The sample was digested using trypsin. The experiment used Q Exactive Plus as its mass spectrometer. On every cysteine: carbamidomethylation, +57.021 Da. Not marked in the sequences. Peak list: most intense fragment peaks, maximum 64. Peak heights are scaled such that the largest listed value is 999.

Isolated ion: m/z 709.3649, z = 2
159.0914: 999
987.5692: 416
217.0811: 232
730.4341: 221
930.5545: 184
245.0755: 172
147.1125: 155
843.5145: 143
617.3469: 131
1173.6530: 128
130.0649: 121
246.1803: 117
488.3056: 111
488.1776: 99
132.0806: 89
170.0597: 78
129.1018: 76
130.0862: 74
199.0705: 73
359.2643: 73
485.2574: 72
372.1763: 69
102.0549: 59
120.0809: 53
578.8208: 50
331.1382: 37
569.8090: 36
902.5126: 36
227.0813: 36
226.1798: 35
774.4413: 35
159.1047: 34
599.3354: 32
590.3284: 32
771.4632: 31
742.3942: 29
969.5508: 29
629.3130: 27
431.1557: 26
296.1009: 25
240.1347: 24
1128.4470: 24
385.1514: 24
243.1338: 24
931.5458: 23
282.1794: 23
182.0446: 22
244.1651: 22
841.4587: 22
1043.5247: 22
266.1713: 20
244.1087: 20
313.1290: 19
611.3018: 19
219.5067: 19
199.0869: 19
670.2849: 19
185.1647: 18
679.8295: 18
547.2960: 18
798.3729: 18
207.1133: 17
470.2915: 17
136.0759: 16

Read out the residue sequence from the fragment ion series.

The precursor at m/z 709.3649, charge 2+, has a neutral mass of 1416.715 Da.

y series, read from the C-terminus, beginning at water plus a proton (19.018):
y1 147.1125: +128.0947 = K
y2 246.1803: +99.0678 = V
y3 359.2643: +113.0840 = L/I
y4 488.3056: +129.0413 = E
y5 617.3469: +129.0413 = E
y6 730.4341: +113.0872 = L/I
y7 843.5145: +113.0804 = L/I
y8 930.5545: +87.0400 = S
y9 987.5692: +57.0147 = G
y10 1173.6530: +186.0838 = W
Last y -> MH+ (whole peptide): 244.07 = tentatively D + E, or M(+15.99) + P, order unknown

In the b series, reading runs from the N-terminus and begins at a proton (1.007):
b2 245.0755: +244.0682 = tentatively D + E, or M(+15.99) + P, order unknown
b3 431.1557: +186.0802 = W
b4 488.1776: +57.0219 = G

Partial sequence: <244.0682>WGSLLEELVK. Read L as L or I.

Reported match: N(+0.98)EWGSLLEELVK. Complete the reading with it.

N(+0.98)E weighs 244.070, for the gap of 244.0682.
Peptide mass: 1416.714 Da (calculated).

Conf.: 0.98
Fragment matches: 102.0549 (immonium E), 129.1018 (y1-18), 130.0862 (y1-17), 147.1125 (y1), 159.0914 (immonium W), 217.0811 (a2), 243.1338 (int LE), 244.1087 (int WG), 245.0755 (b2), 246.1803 (y2), 313.1290 (int WGS-18), 331.1382 (int WGS), 359.2643 (y3), 372.1763 (int LEE), 431.1557 (b3), 470.2915 (y4-18), 485.2574 (int LLEE), 488.1776 (b4), 488.3056 (y4), 578.8208 (y10-17^2), 599.3354 (y5-18), 617.3469 (y5), 670.2849 (b6-18), 730.4341 (y6), 843.5145 (y7), 930.5545 (y8), 969.5508 (y9-18), 987.5692 (y9), 1173.6530 (y10)